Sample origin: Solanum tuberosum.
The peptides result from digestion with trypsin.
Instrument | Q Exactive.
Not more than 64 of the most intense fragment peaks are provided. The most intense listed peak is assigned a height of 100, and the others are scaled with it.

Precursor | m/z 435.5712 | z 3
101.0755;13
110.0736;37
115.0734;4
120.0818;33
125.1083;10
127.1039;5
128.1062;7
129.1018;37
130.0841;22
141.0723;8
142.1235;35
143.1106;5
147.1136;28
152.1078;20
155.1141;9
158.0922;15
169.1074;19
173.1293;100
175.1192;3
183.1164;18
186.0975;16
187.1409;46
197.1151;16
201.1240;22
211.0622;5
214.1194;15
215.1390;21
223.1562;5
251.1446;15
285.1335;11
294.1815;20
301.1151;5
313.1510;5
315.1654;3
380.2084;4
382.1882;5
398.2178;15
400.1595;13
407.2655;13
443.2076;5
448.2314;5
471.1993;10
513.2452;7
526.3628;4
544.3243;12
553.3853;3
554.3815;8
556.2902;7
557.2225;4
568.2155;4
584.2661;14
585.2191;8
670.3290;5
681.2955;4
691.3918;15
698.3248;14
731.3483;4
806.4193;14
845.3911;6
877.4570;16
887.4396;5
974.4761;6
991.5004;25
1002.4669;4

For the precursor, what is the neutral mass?
The value is 1303.692 Da, the product of (m/z − 1.00728) and 3.

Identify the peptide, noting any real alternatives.
LTVNADFHLFK, 99%

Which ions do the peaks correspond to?
147.1136 (y(1) +K), 294.1815 (y(2) +F), 407.2655 (y(3) +L), 544.3243 (y(4) +H), 691.3918 (y(5) +F), 806.4193 (y(6) +D), 877.4570 (y(7) +A), 991.5004 (y(8) +N), 215.1390 (b(2) +LT), 129.1018 (y(1)-H2O), 130.0841 (y(1)-NH3), 974.4761 (y(8)-NH3), 301.1151 (internal-NAD), 315.1654 (internal-TVN), 398.2178 (internal-FHL), 400.1595 (internal-DFH), 471.1993 (internal-ADFH), 513.2452 (internal-DFHL), 110.0736 (H immonium), 120.0818 (F immonium)